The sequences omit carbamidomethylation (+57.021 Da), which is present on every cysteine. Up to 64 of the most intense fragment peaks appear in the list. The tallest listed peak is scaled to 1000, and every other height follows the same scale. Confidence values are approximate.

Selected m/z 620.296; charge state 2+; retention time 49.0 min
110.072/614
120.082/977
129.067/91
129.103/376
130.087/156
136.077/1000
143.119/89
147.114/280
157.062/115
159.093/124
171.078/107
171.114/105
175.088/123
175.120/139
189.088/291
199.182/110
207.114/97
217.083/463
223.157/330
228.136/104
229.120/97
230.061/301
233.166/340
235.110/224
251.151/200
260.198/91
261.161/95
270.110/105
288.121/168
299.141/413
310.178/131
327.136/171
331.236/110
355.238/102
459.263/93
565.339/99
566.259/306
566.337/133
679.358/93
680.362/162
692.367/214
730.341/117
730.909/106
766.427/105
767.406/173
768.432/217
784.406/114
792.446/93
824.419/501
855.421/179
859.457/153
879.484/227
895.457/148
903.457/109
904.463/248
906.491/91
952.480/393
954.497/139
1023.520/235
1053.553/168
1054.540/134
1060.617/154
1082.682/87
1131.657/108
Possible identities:
  SEAGAGSDSFALK | 99%
Modified residues: none; Theoretical neutral mass: 1238.5779 Da; Explained intensity: 35%; Cleavages seen: 9 of 12; Protein: Short/branched chain specific acyl-CoA dehydrogenase, mitochondrial (ACADSB, P45954); Protein positions: 177-189; Neutral mass: 1238.577 Da
Labelled peaks: immonium F = 120.082, y8 = 824.419, b2 = 217.083, y10 = 952.480, y1-H2O = 129.103, a2 = 189.088, y1 = 147.114, y11 = 1023.520, b4-H2O = 327.136, b3 = 288.121, y6 = 680.362, y1-NH3 = 130.087, y9 = 895.457, y3 = 331.236, b3-H2O = 270.110, y5 = 565.339, y2 = 260.198

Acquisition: The sample analysed here came from Homo sapiens. Fragmentation was done with HCD.